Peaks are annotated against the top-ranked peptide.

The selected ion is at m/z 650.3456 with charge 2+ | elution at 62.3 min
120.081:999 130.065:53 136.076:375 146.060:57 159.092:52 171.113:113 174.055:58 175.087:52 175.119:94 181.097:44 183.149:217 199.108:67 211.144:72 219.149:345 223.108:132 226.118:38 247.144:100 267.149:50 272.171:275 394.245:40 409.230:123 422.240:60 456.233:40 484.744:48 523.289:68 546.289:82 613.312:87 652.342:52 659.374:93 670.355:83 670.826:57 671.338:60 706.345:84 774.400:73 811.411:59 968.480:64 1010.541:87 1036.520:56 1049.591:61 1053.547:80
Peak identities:
- 223.108: y2
- 811.411: y7
- 1053.547: y9
- 247.144: b2
- 1036.520: y9-NH3
- 219.149: a2
- 120.081: Imm-F
Match: FVAK(+43.01)RPSTFFG
Match confidence: 40%
Alternatives: none of these [60%]
Neutral mass: 1298.677 Da

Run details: Cleaved with trypsin.